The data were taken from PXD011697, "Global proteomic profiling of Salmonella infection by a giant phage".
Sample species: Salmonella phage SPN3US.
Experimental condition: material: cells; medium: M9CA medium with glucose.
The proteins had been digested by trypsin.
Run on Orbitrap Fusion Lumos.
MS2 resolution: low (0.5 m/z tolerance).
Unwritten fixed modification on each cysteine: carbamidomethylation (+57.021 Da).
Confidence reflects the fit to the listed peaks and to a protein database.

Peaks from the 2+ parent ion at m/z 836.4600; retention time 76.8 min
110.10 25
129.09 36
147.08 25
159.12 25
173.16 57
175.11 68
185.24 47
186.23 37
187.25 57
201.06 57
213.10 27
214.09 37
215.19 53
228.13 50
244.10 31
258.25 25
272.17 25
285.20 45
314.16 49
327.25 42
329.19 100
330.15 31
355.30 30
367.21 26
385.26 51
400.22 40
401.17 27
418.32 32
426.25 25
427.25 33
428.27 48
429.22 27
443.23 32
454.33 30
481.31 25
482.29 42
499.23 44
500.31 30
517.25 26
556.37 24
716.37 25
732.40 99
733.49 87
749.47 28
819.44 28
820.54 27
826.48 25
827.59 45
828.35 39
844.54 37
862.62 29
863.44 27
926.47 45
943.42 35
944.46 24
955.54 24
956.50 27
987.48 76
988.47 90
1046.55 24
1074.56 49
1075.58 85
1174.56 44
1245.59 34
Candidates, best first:
1. TLNVAVSPASPPMLFK: 99%
Mods: none | Calculated monoisotopic mass: 1670.9066 Da | Error: -0.7 ppm
Fragment annotation:
* 329.19 = b3
* 732.40 = y6
* 987.48 = y9
* 187.25 = a2
* 215.19 = b2
* 1074.56 = y10
* 428.27 = b4
* 827.59 = parent-H2O++
* 499.23 = b5
* 482.29 = b5-NH3
* 400.22 = a4
* 129.09 = y1-H2O
* 819.44 = y7
* 147.08 = y1
* 481.31 = b5-H2O